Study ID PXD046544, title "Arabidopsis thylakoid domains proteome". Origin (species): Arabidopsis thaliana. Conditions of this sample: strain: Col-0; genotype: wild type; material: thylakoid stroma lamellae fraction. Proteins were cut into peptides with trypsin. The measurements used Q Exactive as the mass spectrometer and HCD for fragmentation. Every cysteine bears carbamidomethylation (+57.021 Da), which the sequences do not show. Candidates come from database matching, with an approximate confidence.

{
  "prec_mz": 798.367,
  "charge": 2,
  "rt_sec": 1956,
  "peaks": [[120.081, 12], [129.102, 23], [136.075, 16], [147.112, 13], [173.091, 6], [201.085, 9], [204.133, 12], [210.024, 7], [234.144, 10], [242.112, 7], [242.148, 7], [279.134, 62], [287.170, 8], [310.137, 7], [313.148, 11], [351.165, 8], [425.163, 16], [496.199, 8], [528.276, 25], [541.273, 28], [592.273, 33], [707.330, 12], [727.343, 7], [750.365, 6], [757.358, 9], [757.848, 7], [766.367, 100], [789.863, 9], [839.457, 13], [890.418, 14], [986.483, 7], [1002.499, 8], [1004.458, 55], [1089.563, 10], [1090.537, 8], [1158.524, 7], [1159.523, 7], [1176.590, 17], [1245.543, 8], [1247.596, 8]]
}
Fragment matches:
* 147.112 = y1
* 204.133 = y2
* 351.165 = y3
* 592.273 = y6
* 541.273 = b4
* 727.343 = b5
* 890.418 = b6
* 1004.458 = b7
* 1158.524 = b9
* 1245.543 = b10
* 129.102 = y1-H2O
* 287.170 = y3-CH4SO
* 528.276 = y6-CH4SO
* 766.367 = precursor-CH4SO^2
* 789.863 = precursor-NH3^2
* 242.112 = internal-PGS
* 136.075 = immonium Y
* 1159.523 = b9 13C
Peptide call: [Formyl]-RLQDWYNPGSM[Oxidation]GK (tentative, 60%)
Measured neutral mass: 1594.719 Da